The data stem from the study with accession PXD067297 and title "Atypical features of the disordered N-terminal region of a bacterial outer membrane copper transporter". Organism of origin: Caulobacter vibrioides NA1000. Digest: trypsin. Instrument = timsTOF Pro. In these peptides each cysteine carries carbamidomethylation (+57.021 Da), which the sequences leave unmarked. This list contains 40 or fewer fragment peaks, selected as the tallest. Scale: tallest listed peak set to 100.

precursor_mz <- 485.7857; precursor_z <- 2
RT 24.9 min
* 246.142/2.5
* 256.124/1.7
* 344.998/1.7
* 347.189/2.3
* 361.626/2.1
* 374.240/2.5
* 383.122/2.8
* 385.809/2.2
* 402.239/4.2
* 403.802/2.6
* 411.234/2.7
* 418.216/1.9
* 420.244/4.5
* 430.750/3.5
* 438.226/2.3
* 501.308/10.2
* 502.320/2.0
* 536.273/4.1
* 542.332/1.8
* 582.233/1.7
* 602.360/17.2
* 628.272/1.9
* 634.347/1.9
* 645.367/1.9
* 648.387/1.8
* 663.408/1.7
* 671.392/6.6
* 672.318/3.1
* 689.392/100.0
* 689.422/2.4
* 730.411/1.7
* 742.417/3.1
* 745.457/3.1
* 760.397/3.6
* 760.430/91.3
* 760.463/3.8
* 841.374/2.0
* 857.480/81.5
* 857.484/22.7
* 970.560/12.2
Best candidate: LPASTVNLR
How sure: high, 99%
Not ruled out: -
Modifications: none
Error: -4.0 ppm
Explained intensity: 64%
Cleavages seen: 6 of 8
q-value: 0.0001
Organism: Caulobacter vibrioides
Residues the ladder does not order: N7-R9
Fragment annotation: y3 at 402.239; y8-H2O 2+ at 420.244; y4 at 501.308; y5 at 602.360; y6-H2O at 671.392; y6 at 689.392; y7-H2O at 742.417; y7 at 760.430; y8 at 857.484; prec at 970.560